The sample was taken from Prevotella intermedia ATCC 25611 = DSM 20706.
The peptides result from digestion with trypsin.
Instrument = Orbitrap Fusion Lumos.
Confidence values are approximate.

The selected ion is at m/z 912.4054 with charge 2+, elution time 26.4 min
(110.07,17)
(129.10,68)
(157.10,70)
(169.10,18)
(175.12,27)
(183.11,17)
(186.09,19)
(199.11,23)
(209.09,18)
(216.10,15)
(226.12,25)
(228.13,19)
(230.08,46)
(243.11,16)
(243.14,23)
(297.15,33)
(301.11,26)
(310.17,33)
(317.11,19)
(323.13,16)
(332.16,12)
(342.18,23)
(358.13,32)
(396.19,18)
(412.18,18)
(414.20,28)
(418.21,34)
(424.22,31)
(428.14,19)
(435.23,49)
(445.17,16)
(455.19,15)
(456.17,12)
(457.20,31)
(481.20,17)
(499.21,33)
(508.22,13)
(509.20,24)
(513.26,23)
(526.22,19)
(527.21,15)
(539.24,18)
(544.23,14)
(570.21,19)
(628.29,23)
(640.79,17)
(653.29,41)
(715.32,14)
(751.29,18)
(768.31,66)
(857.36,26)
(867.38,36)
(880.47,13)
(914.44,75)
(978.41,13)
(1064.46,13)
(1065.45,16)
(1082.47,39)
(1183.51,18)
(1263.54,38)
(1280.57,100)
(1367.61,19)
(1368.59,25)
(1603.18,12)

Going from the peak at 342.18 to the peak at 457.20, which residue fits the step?
The spacing comes out at 115.02. That corresponds to aspartate (D), residue mass 115.03.

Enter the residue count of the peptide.
It has 17 residues.

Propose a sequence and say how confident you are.
VGANDSPTSQVDNDNKY
Confidence in the match: 0.99

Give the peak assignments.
{"129.10": "a2+", "157.10": "b2+", "186.09": "internal AN", "199.11": "internal PT", "216.10": "internal SQ", "228.13": "b3+", "230.08": "internal ND", "243.11": "internal GAN", "243.14": "internal NK", "301.11": "internal AND", "310.17": "y2+", "317.11": "internal NDS", "342.18": "b4+", "358.13": "internal GAND", "414.20": "internal PTSQ", "424.22": "y3+", "457.20": "b5+", "513.26": "internal PTSQV", "526.22": "b6-H2O+", "527.21": "b6-NH3+", "539.24": "y4+", "544.23": "b6+", "628.29": "internal PTSQVD", "640.79": "y11++", "653.29": "y5+", "751.29": "y6-NH3+", "768.31": "y6+", "867.38": "y7+", "978.41": "y8-NH3+", "1064.46": "y9-H2O+", "1065.45": "y9-NH3+", "1082.47": "y9+", "1183.51": "y10+", "1263.54": "y11-NH3+", "1280.57": "y11+", "1367.61": "y12+"}

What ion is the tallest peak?
Ion y11+ is the peak at m/z 1280.57: the last 11 residues (PTSQVDNDNKY), charge 1+.

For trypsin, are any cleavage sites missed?
missed=1; after K16.

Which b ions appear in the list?
b2, b3, b4, b5 and b6.

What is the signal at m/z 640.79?
Ion y11++ is the peak at m/z 640.79: the last 11 residues (PTSQVDNDNKY), charge 2+.